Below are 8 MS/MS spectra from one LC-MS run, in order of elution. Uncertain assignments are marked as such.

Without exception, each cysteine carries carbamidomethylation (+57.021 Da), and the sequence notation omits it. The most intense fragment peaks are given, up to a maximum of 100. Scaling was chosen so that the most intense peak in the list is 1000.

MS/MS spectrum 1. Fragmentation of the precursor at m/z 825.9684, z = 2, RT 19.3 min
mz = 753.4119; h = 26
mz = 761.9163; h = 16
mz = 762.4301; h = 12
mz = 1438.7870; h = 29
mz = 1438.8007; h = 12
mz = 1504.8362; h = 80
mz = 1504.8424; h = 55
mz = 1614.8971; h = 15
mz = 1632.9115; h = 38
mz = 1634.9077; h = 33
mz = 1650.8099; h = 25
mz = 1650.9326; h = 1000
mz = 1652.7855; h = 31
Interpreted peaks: 1438.79: y11, 1504.84: b12, 1650.93: p
Sequence: VIYTEQRPFKNKK (60%); or anything else (40%)

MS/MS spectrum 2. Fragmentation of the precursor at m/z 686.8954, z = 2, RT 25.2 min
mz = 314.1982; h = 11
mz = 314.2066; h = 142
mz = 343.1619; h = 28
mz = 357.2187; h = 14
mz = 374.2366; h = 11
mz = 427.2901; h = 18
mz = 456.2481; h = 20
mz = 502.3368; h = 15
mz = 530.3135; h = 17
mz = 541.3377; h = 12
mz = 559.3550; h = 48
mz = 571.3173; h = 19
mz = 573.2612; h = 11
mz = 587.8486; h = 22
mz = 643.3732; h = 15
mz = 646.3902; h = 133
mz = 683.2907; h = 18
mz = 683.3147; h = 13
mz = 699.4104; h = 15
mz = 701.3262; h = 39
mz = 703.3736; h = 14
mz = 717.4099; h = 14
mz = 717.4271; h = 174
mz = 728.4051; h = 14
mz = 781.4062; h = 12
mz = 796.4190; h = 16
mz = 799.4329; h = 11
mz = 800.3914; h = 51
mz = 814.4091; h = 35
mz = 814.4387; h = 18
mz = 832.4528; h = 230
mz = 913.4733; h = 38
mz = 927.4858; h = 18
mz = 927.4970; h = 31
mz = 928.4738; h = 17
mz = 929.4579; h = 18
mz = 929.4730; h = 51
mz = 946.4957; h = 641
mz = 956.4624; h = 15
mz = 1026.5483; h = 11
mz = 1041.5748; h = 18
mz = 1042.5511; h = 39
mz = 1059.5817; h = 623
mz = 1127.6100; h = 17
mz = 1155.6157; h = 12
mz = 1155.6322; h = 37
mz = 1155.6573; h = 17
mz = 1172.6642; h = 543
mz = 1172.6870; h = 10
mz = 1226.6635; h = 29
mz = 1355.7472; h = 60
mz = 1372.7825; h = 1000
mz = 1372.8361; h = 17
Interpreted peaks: 374.24: y3 +QVK, 502.34: y4 +K, 559.36: y5 +G, 646.39: y6 +S, 717.43: y7 +A, 832.45: y8 +D, 946.50: y9 +N, 1059.58: y10 +I, 1172.66: y11 +I, 643.37: y12++ +I, 314.21: b3 +SII, 427.29: b4 +I, 541.34: b5 +N, 814.44: b8 +DAS, 1127.61: b11 +GKQ, 1226.66: b12 +V, 357.22: y3-NH3, 699.41: y7-H2O, 928.47: y9-H2O, 929.47: y9-NH3, 1041.57: y10-H2O, 1042.55: y10-NH3, 1155.63: y11-NH3, 796.42: b8-H2O, 1372.78: p, 343.16: int IND, 456.25: int IIND
Sequence: SIIINDASGKQVK (99%)
Calculated mass: 1371.7722 Da
Cleavages seen: 12 of 12
Organism: Chryseobacterium nematophagum

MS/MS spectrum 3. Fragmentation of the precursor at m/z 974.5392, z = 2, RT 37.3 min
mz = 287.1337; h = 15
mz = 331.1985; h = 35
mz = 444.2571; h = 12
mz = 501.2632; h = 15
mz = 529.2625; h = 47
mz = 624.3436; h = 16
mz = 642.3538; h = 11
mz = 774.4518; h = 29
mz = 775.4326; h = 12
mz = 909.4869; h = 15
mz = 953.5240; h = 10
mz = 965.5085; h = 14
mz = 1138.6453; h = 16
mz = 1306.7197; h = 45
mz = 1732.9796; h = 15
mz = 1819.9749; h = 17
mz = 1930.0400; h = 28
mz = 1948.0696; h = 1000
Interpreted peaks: 331.20: y3 +PSK, 774.45: y7, 1138.65: y10 +HNI, 1306.72: y12 +PA, 1732.98: y16, 287.13: b3 +NTA, 529.26: b5 +IE, 642.35: b6 +I, 624.34: b6-H2O, 1948.07: p
Sequence: NTAIEIPAHNIPAFKPSK (90%)
Calculated mass: 1947.0578 Da
Cleavages seen: 7 of 17
Organism: Chryseobacterium nematophagum

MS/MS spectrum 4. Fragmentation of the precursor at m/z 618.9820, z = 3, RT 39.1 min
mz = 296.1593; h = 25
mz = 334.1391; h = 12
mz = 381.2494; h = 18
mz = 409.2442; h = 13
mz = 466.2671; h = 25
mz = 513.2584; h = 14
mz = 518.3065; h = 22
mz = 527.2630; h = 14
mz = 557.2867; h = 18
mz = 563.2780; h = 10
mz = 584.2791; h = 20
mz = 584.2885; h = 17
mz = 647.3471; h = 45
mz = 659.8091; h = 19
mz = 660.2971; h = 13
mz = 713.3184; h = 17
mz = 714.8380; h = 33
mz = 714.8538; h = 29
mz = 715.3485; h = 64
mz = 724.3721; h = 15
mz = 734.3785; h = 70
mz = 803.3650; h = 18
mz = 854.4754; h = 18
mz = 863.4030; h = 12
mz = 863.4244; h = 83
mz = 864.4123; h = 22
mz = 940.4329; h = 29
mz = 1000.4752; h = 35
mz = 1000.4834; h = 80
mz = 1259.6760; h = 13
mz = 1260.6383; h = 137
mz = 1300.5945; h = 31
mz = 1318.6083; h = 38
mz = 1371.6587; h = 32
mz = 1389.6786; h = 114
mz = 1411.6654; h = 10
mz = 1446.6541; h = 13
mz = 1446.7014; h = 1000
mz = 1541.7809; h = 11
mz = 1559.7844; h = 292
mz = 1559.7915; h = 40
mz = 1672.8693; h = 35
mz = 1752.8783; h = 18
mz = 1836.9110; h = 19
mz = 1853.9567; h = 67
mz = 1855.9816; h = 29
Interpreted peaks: 518.31: y4, 647.35: y5 +E, 734.38: y6 +S, 863.42: y7 +E, 1000.48: y8 +H, 557.29: y9++ +L, 1260.64: y10 +F, 1389.68: y11 +E, 1446.70: y12 +G, 1559.78: y13 +L, 1672.87: y14 +L, 296.16: b3 +[-17.0265]-QAL, 409.24: b4 +L, 466.27: b5 +G, 1371.66: y11-H2O, 714.85: y12-H2O++, 1541.78: y13-H2O, 724.37: b7-H2O, 381.25: a4, 334.14: int GEF, 527.26: int EFLH
Sequence: [-17.0265]-QALLGEFLHESENTRK (99%)
Calculated mass: 1853.9272 Da
Cleavages seen: 11 of 15
Organism: Chryseobacterium nematophagum

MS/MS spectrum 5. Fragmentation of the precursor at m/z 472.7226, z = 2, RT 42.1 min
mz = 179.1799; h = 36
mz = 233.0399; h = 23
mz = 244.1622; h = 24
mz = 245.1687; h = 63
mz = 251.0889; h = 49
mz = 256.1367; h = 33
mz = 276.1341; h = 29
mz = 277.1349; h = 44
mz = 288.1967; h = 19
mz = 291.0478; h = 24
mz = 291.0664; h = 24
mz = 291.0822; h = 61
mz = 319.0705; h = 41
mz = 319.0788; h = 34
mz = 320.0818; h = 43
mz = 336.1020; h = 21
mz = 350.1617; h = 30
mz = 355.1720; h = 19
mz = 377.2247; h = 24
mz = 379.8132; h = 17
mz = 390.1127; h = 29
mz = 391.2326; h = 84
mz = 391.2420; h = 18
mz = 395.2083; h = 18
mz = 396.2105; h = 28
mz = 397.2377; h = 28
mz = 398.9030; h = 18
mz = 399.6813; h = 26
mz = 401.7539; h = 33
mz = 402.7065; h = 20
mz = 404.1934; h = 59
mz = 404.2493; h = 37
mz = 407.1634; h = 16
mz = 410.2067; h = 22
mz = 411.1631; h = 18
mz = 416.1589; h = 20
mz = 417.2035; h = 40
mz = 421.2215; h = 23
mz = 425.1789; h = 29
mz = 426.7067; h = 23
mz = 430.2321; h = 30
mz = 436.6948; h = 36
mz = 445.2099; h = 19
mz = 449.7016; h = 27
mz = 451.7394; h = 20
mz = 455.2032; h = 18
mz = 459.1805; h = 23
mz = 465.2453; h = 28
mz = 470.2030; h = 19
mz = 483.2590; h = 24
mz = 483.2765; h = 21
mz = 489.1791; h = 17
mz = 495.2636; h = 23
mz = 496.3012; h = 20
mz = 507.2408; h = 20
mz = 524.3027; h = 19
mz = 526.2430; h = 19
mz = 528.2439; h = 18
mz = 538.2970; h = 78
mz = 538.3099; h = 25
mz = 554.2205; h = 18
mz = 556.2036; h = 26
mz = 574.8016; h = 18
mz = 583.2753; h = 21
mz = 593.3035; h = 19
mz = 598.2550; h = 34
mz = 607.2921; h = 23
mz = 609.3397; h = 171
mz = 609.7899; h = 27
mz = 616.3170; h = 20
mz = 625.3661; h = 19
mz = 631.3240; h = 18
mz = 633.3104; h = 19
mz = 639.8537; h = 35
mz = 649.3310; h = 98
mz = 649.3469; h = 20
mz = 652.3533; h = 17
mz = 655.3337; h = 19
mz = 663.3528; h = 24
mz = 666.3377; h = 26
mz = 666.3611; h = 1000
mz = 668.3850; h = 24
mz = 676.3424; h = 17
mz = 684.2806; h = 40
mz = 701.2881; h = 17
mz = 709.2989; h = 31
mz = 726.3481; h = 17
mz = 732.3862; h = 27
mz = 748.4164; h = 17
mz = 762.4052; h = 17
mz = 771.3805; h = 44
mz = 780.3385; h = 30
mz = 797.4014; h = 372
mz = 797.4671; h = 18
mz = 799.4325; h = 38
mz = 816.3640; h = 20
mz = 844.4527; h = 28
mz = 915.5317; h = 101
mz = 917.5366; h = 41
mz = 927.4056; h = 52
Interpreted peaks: 244.16: y2 +PK, 391.23: y3 +F, 538.30: y4 +F, 652.35: y5 +N, 554.22: b4, 701.29: b5 +F, 780.34: b6-H2O
Sequence: EYNFFPK (85%); or anything else (15%)
Calculated mass: 943.4440 Da
Cleavages seen: 4 of 6
Organism: Chryseobacterium nematophagum

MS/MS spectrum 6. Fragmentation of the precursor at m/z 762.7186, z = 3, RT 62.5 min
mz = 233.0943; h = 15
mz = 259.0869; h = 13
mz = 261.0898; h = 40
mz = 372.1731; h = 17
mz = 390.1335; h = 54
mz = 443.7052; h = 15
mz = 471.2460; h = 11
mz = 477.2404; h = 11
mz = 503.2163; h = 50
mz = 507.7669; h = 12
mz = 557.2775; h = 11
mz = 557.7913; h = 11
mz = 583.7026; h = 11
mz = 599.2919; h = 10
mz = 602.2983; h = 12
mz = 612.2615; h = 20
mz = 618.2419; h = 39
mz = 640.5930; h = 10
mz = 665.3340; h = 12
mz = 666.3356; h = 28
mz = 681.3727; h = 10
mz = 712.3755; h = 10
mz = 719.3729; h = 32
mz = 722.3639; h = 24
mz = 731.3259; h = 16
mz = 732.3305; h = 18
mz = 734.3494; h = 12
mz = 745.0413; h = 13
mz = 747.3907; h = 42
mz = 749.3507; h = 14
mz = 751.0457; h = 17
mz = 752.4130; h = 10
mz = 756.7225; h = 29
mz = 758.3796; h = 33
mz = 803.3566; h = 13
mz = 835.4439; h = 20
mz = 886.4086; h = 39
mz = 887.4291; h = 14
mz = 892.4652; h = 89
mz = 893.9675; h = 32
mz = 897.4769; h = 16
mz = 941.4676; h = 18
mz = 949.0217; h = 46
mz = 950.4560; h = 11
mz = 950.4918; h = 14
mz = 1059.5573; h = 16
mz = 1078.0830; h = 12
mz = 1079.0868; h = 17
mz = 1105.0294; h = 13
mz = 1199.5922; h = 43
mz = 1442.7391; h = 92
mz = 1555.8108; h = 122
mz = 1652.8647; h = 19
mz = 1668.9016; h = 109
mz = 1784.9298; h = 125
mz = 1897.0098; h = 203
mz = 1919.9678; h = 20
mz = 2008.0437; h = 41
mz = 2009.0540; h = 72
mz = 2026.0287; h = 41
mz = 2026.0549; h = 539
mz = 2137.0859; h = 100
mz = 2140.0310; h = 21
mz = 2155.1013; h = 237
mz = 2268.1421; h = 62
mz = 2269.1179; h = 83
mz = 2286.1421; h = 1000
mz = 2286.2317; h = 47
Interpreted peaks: 749.35: y7, 886.41: y8 +H, 443.71: y8++, 665.33: y12++, 1442.74: y13 +L, 1555.81: y14 +I, 1668.90: y15 +L, 892.47: y16++ +D, 1897.01: y17 +L, 2026.05: y18 +E, 2155.10: y19 +E, 261.09: b2 +ME, 390.13: b3 +E, 503.22: b4 +L, 618.24: b5 +D, 731.33: b6 +L, 2140.03: b19, 732.33: y7-NH3, 2008.04: y18-H2O, 2137.09: y19-H2O, 233.09: a2, 756.72: p-H2O+++, 2286.14: p, 471.25: int ELDL, 2009.05: y18-H2O M+1
Sequence: MEELDLILESVKHDMDAAVK (99%)
Calculated mass: 2285.1283 Da
Cleavages seen: 11 of 19
Organism: Chryseobacterium nematophagum

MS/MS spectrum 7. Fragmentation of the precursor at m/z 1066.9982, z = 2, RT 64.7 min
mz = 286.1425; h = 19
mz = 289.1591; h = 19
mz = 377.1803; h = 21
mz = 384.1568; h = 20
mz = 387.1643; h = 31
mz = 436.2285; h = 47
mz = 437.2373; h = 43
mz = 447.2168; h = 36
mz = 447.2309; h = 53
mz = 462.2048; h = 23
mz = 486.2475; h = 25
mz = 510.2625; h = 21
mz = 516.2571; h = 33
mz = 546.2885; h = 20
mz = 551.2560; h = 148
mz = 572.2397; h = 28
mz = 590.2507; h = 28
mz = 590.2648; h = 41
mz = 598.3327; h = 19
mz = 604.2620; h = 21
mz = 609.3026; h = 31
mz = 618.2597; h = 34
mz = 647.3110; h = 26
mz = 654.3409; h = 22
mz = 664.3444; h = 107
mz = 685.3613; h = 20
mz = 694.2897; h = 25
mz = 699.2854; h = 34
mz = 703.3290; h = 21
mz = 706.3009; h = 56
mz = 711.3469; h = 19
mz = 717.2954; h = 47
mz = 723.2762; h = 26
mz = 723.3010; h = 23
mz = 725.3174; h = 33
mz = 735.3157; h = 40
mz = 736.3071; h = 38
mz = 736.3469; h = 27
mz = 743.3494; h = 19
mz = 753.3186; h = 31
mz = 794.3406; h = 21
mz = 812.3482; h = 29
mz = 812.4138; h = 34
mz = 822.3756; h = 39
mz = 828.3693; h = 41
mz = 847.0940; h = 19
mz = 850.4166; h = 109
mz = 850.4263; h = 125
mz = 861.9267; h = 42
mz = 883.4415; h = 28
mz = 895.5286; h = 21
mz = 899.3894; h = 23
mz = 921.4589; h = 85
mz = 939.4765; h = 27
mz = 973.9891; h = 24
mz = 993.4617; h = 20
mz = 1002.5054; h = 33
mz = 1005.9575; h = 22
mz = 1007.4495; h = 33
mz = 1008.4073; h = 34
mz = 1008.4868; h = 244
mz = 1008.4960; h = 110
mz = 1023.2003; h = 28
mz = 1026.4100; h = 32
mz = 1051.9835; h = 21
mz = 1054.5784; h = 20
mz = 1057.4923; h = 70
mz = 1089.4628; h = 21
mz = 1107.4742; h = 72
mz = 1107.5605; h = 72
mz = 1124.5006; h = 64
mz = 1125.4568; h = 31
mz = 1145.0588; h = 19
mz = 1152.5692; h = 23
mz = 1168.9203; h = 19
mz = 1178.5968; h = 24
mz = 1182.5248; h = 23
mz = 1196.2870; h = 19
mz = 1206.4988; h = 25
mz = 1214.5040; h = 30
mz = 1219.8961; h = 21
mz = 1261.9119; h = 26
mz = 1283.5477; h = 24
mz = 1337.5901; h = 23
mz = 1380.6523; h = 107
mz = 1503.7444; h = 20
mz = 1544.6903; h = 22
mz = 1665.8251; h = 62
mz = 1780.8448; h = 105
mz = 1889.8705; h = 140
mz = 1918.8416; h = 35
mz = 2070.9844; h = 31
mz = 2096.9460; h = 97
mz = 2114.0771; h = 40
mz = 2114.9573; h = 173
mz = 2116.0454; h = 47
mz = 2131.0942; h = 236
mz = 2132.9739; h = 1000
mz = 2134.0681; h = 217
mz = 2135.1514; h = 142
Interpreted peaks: 289.16: y2 +NR, 436.23: y3 +F, 551.26: y4 +D, 664.34: y5 +I, 850.42: y6 +W, 921.46: y7 +A, 1008.49: y8 +S, 1107.56: y9 +V, 1178.60: y10 +A, 647.31: y11++ +D, 1380.65: y12 +S, 1889.87: y17, 590.25: b6, 753.32: b7 +Y, 1026.41: b10 +SDA, 1283.55: b13 +VSA, 572.24: b6-H2O, 735.32: b7-H2O, 1008.41: b10-H2O, 1107.47: b11-H2O, 2132.97: p
Sequence: GWTGSTYSDAVSAWIDFNR (99%)
Calculated mass: 2131.9599 Da
Cleavages seen: 13 of 18

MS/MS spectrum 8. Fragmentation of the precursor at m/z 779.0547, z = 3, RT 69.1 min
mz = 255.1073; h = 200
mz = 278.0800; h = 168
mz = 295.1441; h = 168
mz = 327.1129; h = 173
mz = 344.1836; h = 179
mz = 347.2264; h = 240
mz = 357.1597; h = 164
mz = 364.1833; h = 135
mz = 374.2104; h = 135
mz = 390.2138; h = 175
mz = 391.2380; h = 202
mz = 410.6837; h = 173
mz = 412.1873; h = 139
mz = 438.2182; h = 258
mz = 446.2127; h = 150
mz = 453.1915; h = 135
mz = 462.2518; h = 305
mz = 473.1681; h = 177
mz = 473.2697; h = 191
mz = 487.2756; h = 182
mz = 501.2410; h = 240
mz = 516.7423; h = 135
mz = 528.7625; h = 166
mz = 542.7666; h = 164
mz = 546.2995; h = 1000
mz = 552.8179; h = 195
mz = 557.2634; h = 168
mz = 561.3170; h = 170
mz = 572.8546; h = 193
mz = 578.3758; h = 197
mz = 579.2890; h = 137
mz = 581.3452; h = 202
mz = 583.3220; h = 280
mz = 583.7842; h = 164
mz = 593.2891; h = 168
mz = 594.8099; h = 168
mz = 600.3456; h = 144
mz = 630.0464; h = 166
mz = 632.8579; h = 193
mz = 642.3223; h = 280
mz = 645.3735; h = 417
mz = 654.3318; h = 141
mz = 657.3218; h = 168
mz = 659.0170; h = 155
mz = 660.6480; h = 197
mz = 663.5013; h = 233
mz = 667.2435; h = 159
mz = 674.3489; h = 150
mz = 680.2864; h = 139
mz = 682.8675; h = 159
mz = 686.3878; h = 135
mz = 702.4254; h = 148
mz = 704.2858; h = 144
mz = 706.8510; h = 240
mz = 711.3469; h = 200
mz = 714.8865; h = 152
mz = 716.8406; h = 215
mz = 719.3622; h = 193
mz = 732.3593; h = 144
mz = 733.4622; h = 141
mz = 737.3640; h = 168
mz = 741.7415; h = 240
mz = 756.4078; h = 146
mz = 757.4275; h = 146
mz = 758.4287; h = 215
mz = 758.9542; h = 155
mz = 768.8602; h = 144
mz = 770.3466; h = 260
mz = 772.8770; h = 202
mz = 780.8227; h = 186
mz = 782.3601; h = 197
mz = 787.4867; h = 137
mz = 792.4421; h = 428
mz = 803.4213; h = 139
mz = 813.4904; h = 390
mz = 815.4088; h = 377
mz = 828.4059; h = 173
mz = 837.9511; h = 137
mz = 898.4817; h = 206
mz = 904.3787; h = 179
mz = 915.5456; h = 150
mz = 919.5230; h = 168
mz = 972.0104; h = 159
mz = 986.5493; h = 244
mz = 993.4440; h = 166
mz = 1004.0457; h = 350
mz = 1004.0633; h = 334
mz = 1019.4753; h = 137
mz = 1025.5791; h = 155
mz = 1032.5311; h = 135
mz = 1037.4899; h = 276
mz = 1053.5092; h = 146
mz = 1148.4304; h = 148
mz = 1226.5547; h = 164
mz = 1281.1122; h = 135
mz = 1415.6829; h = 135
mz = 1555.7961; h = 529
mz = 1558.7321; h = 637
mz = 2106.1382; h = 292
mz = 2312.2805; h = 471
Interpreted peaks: 390.21: y4, 546.30: y6 +GV, 645.37: y7 +V, 792.44: y8 +F, 462.25: y9++ +M, 1037.49: b10, 1019.48: b10-H2O
Sequence: VPFFSLSGSDFVEMFVGVGASR (60%); or anything else (40%)

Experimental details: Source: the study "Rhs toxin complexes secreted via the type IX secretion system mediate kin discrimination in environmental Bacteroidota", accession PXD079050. Derived from Chryseobacterium nematophagum. The sample: material: culture supernatant (secreted proteins); genotype: wild type; time: overnight culture; extract: TCA precipitation. The proteins had been digested by trypsin. Spectrometer: timsTOF HT.